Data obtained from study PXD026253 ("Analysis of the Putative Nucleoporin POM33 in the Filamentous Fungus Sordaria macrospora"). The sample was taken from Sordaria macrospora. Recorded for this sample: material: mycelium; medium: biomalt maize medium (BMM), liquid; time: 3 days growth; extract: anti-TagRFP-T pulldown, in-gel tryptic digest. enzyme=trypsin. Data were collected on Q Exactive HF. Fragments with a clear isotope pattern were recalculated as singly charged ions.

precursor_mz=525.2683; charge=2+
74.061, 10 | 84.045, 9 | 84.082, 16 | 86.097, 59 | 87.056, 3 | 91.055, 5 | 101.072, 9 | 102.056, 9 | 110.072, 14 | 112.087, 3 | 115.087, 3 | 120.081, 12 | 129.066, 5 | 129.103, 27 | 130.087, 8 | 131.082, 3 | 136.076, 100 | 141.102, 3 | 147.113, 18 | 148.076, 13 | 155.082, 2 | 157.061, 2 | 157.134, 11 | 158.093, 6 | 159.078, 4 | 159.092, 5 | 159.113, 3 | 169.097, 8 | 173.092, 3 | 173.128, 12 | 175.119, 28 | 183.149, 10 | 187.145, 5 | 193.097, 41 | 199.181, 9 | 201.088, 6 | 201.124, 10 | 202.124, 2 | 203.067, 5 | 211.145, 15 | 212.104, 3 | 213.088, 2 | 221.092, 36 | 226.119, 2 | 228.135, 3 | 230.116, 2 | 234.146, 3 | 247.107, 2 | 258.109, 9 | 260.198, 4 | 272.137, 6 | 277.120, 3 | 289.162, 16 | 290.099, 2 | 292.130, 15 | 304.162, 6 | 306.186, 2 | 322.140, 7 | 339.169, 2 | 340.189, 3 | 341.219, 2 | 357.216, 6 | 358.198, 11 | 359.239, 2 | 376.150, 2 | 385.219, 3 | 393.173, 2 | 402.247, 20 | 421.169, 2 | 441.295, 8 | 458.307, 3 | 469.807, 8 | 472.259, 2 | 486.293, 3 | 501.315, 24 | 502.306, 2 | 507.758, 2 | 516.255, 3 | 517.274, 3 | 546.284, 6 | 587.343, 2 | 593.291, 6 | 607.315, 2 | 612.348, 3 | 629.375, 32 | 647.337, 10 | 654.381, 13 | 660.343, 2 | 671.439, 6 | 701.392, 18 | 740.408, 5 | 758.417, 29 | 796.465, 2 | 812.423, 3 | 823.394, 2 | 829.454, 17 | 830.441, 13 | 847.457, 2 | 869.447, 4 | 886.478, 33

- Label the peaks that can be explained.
  175.119,y1 +R
289.162,y2 +N
402.247,y3 +L
501.315,y4 +V
629.375,y5 +Q
758.417,y6 +E
829.454,y7 +A
886.478,y8 +G
221.092,b2 +YG
292.130,b3 +A
421.169,b4 +E
158.093,y1-NH3
272.137,y2-NH3
385.219,y3-NH3
612.348,y5-NH3
740.408,y6-H2O
812.423,y7-NH3
869.447,y8-NH3
193.097,a2
129.066,internal GA
173.092,internal AE-CO
201.088,internal AE
228.135,internal QV
230.116,internal EQ-CO
258.109,internal EQ
341.219,internal QVL
84.045,E-H2O immonium
86.097,L/I immonium
87.056,N immonium
101.072,Q immonium
102.056,E immonium
112.087,R-NH3 immonium
136.076,Y immonium

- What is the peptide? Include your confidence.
  YGAEQVLNR
Posterior probability: 0.90

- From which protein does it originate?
  Arp2/3 complex 34 kDa subunit (SMACR_00432, A0A8S8ZUI1), residues 66 to 74.

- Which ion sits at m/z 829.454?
  Ion: y7. m/z: 829.454. Corresponds to the last 7 residues (AEQVLNR), charge 1+.

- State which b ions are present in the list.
  b2, b3 and b4.